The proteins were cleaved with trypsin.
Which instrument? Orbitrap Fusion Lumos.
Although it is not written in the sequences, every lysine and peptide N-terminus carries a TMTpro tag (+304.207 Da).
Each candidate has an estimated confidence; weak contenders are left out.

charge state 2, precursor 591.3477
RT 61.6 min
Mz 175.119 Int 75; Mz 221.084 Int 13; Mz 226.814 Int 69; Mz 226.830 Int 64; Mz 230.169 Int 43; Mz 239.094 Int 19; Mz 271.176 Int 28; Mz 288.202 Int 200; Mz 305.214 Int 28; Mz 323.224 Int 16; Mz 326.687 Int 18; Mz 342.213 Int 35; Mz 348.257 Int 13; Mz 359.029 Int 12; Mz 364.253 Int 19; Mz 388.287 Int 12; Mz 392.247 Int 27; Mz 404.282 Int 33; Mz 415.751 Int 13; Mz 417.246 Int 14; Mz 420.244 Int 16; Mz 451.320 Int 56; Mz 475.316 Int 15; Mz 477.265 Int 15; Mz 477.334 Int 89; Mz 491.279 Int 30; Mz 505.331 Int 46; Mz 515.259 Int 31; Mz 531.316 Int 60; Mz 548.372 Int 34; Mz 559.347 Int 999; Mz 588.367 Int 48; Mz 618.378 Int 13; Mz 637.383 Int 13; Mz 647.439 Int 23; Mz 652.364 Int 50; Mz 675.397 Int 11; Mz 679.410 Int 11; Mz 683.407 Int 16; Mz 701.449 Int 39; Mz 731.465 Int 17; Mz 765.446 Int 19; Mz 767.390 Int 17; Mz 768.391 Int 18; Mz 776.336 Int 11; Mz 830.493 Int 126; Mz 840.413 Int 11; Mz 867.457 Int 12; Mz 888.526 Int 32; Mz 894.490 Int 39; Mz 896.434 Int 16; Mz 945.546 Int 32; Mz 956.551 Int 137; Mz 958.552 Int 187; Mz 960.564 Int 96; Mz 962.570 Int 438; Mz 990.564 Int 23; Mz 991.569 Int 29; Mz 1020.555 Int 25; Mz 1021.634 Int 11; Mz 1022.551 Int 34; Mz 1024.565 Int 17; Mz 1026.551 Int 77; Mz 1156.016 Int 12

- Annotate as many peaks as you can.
  175.119 y1 +R | 288.202 y2 +I | 417.246 y3 +E | 392.247 b1 +S | 505.331 b2 +I | 652.364 b3 +M[Oxidation] | 765.446 b4 +I | 894.490 b5 +E | 271.176 y2-17 | 588.367 b3-64 | 701.449 b4-64 | 830.493 b5-64 | 364.253 a1 | 477.334 a2 | 559.347 precursor-64(2+) | 305.214 whole tag

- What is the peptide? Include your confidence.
  SIM[Oxidation]IEIR - confident, 99%